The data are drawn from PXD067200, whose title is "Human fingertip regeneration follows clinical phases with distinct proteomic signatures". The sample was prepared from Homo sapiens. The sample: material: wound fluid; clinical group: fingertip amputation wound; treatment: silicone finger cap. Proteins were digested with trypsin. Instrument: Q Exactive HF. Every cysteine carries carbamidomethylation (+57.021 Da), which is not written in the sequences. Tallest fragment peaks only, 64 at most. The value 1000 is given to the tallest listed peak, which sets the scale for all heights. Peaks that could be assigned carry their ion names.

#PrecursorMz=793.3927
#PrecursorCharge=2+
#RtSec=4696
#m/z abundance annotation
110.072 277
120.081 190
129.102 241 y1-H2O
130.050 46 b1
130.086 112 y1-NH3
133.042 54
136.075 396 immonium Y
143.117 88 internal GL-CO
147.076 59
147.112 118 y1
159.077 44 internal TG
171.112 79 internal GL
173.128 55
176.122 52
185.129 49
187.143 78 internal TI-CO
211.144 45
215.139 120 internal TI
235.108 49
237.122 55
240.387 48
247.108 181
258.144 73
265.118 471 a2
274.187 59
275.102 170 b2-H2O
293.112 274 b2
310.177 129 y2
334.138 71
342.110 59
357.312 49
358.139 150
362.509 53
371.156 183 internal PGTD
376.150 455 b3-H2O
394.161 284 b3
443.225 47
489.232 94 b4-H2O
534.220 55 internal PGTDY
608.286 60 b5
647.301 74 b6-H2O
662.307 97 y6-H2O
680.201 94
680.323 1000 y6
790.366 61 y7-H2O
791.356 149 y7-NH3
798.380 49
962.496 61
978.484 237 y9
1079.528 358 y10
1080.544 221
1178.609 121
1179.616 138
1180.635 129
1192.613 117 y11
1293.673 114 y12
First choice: (ac)-SYTITGLQPGTDYK, probability 90%
PTMs: acetylation on the N-terminus | Mass error: +2.3 ppm | Cleavages seen: 8 of 13 | From protein: Fibronectin (FN1, P02751) | Protein positions: 1958-1971 | Measured neutral mass: 1584.771 Da | Order not fixed by the main ion series: G6-Q8, P9-D12